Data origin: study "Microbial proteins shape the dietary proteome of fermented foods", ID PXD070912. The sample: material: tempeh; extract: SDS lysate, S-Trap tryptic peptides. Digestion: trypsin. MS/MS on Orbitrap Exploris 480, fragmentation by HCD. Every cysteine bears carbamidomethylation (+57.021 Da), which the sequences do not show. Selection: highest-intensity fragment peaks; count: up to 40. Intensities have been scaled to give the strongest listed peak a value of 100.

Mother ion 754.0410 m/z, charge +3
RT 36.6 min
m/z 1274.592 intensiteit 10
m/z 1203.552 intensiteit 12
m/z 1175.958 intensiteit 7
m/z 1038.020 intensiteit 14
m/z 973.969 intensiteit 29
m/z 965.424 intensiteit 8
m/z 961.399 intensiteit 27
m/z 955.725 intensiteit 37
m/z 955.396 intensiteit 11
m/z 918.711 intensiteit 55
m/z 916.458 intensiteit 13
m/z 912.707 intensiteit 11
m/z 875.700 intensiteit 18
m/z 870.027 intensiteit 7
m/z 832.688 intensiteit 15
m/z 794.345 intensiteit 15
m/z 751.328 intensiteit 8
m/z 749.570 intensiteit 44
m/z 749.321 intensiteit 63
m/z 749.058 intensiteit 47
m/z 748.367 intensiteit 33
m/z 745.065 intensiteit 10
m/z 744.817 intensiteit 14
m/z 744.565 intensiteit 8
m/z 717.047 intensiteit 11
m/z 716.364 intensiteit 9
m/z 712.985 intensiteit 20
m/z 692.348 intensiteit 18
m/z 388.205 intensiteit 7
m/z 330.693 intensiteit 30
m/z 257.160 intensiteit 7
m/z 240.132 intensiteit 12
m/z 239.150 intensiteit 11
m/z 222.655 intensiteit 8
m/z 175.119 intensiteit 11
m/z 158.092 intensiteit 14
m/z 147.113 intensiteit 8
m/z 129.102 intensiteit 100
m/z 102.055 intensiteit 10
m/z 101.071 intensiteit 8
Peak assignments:
147.113: y1 +K
1203.552: y10
1274.592: y11 +A
916.458: y16^2+
973.969: y17^2+ +D
1038.020: y18^2+ +K
692.348: y18^3+
129.102: y1-H2O
158.092: a2
748.367: precursor-NH3^3+
101.071: imm. Q
102.055: imm. E
Top candidate: NAKDTTVQKAGEYKDYTAEK (probable, 90%)
Precursor mass error: -0.3 ppm
Explained intensity: 33%
Backbone bonds with an ion: 6 of 19